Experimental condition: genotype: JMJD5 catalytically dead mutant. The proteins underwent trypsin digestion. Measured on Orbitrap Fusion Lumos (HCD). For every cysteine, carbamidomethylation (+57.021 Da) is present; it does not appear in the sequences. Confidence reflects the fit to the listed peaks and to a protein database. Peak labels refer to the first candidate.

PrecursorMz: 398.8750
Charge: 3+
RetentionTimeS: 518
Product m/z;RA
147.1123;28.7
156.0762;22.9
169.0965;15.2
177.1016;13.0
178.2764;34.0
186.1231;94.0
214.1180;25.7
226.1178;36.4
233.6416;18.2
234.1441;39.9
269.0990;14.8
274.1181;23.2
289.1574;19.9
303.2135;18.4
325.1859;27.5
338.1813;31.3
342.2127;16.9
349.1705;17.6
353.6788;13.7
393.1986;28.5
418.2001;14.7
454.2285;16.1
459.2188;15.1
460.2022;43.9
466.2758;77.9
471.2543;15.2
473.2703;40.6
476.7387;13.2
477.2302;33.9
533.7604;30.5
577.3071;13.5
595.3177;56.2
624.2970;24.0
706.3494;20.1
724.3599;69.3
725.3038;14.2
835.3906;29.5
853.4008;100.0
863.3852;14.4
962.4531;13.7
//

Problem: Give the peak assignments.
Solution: 147.11 [y1] | 303.21 [y2] | 466.28 [y3] | 233.64 [y3^2] | 595.32 [y4] | 724.36 [y5] | 853.40 [y6] | 476.74 [y7^2] | 533.76 [y8^2] | 342.21 [b3] | 471.25 [b4] | 577.31 [y4-H2O] | 289.16 [y4-H2O^2] | 706.35 [y5-H2O] | 353.68 [y5-H2O^2] | 835.39 [y6-H2O] | 418.20 [y6-H2O^2] | 226.12 [b2-NH3] | 325.19 [b3-NH3] | 454.23 [b4-NH3] | 393.20 [prec-NH3^3] | 186.12 [internal-NV-CO] | 214.12 [internal-NV]

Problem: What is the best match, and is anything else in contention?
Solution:
1) KNVEEEYRK, 99%

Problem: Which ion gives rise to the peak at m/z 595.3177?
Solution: At m/z 595.3177 the ion is y4, which denotes the last 4 residues (EYRK), charge 1+.